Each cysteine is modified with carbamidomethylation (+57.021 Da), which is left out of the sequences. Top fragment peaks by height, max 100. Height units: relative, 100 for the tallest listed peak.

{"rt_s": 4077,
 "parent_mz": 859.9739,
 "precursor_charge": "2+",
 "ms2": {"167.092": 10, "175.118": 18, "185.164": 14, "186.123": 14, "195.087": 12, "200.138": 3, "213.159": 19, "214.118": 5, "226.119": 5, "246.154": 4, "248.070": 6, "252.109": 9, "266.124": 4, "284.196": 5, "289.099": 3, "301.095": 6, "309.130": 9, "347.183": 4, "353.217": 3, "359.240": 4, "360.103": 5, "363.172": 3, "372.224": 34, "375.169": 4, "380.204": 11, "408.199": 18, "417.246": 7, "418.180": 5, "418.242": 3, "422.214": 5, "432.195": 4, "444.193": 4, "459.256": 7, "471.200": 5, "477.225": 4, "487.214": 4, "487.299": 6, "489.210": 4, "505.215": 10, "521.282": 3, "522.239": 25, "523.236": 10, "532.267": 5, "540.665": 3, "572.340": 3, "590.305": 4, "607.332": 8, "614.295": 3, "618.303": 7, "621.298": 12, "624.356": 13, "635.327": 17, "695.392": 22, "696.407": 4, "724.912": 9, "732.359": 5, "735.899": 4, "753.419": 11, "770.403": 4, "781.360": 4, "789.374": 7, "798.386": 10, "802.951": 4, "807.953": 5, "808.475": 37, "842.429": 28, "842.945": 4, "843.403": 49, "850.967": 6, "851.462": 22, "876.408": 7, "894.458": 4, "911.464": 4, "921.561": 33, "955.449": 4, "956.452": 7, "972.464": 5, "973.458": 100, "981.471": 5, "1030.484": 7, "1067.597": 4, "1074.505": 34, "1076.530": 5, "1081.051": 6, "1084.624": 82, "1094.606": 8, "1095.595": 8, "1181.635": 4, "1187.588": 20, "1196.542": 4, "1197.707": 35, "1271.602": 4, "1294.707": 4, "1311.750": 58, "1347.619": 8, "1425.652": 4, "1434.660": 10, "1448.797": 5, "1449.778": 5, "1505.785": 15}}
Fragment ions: 175.118 = y1, 246.154 = y2, 359.240 = y3, 487.299 = y4, 624.356 = y5, 695.392 = y6, 808.475 = y7, 921.561 = y8, 1084.624 = y9, 1197.707 = y10, 1311.750 = y11, 1448.797 = y12, 724.912 = y12++, 753.419 = y13++, 802.951 = y14++, 214.118 = b2, 408.199 = b4, 522.239 = b5, 635.327 = b6, 798.386 = b7, 911.464 = b8, 1095.595 = b10, 607.332 = y5-NH3, 1067.597 = y9-NH3, 1294.707 = y11-NH3, 505.215 = b5-NH3, 618.303 = b6-NH3, 781.360 = b7-NH3, 894.458 = b8-NH3, 186.123 = a2, 380.204 = a4, 850.967 = p-H2O++, 851.462 = p-NH3++, 167.092 = internal-GH-CO, 195.087 = internal-GH, 252.109 = internal-HN, 266.124 = internal-HQ, 309.130 = internal-GHN, 422.214 = internal-GHNI
Interpretation: NVGHNIYILAHQLAR
Certainty: 99%
Mods: none | Molecular formula: C77H123N25O20 | Intensity explained: 50% | Cleavages seen: 14 of 14 | Protein's organism: Homo sapiens

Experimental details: Derived from Homo sapiens. Sample details: material: retinal pigment epithelium, organelle-enriched fraction; clinical group: early AMD (Minnesota Grading System stage 2). Digestion protease: trypsin. Instrument | Orbitrap Fusion Lumos.